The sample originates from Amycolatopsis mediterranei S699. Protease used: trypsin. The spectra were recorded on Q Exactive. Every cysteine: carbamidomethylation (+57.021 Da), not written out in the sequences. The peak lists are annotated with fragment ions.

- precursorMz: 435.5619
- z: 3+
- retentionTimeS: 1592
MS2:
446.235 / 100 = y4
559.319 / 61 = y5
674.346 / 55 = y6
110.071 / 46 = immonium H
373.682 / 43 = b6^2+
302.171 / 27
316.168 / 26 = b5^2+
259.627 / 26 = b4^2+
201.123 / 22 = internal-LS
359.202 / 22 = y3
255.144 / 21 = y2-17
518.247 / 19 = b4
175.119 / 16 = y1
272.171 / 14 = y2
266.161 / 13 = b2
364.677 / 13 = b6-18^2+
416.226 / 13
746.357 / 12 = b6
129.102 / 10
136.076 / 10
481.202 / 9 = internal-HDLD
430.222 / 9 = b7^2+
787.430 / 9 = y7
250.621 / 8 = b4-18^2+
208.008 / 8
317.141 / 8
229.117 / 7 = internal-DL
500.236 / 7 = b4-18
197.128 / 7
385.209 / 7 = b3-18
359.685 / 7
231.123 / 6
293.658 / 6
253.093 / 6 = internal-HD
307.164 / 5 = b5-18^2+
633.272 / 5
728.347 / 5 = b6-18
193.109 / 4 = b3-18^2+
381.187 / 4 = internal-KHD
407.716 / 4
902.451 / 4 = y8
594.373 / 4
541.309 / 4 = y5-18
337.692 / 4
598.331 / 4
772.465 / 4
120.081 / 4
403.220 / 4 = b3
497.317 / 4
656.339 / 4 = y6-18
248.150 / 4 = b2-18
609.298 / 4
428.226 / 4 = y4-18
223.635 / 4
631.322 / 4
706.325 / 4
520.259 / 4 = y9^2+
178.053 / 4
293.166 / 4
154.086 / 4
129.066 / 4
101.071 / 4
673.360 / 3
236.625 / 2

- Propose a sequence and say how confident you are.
  HKHDLDLSSPR
Chance of being right: 0.99
Other possibilities: -

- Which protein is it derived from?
  Pup--protein ligase (pafA, A0A9R0NZE2), residues 339 to 349.

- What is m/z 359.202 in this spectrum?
  m/z 359.202: y3, the last 3 residues (SPR), charge 1+.

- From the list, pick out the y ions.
  y1, y2, y3, y4, y5, y6, y7, y8 and y9.